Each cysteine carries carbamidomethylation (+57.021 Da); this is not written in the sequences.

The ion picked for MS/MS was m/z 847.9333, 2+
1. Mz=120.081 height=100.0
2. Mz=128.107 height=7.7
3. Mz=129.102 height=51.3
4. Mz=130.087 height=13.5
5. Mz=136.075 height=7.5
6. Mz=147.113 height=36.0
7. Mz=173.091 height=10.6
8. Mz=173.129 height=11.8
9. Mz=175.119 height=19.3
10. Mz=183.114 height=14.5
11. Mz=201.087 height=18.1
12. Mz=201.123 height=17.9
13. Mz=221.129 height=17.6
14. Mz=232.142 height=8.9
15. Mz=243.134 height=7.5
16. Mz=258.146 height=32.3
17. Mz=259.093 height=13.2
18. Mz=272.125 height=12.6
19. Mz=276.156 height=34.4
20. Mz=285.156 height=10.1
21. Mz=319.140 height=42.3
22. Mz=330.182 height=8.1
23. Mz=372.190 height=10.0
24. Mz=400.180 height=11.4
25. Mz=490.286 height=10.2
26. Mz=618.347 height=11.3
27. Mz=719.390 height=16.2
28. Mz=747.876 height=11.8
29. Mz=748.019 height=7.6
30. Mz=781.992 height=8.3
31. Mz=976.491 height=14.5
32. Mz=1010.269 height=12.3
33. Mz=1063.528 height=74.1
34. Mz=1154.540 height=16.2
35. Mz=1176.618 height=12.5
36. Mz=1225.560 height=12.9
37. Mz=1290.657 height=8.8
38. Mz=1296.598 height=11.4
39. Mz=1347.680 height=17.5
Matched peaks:
147.113  y1 +K
276.156  y2 +E
490.286  y4 +TI
618.347  y5 +Q
719.390  y6 +T
1063.528  y9 +SQE
1176.618  y10 +L
1290.657  y11 +N
1347.680  y12 +G
747.876  y13++ +F
201.123  b2 +VT
129.102  y1-H2O
130.087  y1-NH3
258.146  y2-H2O
183.114  b2-H2O
330.182  b3-H2O
173.129  a2
243.134  int IE
285.156  int GNL
319.140  int FGN
372.190  int GNLS
120.081  immonium F
Putative IDs:
  VTFGNLSQETQTIEK (confidence 0.99)
Modified residues: none; Calculated monoisotopic mass: 1693.8523 Da; Bonds covered: 10 of 14

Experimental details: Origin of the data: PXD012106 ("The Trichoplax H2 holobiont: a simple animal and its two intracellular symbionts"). The sample analysed here came from Trichoplax sp. H2. Sample details: material: whole animals. Protease for the digest: trypsin. Mass spectrometer: Q Exactive. Fragmentation method: HCD.